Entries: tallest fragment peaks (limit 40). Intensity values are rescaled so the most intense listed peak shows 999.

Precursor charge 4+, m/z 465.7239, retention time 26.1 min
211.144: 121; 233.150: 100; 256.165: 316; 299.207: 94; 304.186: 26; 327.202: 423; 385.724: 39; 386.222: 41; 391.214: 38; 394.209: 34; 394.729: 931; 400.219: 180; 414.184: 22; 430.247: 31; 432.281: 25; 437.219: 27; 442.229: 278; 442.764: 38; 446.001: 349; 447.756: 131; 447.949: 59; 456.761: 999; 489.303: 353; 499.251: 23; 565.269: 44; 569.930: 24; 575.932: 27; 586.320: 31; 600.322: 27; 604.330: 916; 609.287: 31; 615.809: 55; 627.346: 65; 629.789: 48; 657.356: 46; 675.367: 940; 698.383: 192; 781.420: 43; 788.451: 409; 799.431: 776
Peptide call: RGMGSLEAM[+15.9949]AKGSETRY
How sure: 0.60
Measured neutral mass: 1858.866 Da
Assignments:
629.79 y11++
565.27 y10++

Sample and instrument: Sample: Chlamydomonas reinhardtii. Sample details: run type: fraction series; strain: UTEX 90; material: whole-cell native extract; treatment: DSSO crosslinking (0.5 mM, 1 hour); extract: size exclusion chromatography fraction of native extract; fraction: SEC fraction 15. Digested with chymotrypsin. Mass spectrometer: Orbitrap Fusion Lumos. Fragmentation method: CID.